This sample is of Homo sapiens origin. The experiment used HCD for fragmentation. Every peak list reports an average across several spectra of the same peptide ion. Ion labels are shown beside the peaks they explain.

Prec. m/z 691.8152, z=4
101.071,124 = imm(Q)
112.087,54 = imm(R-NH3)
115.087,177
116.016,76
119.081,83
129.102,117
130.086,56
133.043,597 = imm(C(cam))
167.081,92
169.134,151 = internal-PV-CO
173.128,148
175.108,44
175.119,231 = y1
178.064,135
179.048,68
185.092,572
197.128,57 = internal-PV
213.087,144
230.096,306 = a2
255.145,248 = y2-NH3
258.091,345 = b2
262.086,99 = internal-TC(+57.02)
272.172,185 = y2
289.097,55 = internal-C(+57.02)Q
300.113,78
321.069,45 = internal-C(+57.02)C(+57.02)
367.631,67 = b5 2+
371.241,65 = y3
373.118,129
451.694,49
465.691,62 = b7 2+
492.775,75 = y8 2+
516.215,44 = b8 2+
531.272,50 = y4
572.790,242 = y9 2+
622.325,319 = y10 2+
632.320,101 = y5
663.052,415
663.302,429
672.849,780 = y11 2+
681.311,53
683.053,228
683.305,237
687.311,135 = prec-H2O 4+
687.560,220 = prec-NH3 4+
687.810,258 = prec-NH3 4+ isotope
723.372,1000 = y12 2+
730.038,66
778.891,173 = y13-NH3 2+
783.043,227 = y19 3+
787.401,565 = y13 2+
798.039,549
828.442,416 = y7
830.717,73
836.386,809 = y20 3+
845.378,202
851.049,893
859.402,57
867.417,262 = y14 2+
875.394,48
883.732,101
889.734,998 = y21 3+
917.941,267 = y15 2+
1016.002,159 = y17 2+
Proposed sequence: PC(+57.02)C(+57.02)C(+57.02)RPVTC(+57.02)QTTVC(+57.02)RPVTC(+57.02)VPR - 99%
Modifications: carbamidomethylation on C2, carbamidomethylation on C3, carbamidomethylation on C4, carbamidomethylation on C9, carbamidomethylation on C14 and carbamidomethylation on C19 | Calculated monoisotopic mass: 2763.2318 Da | Explained intensity: 65% | Cleavages seen: 18 of 21 | Residues the ladder does not order: C4-R5, P6-V7, P16-V17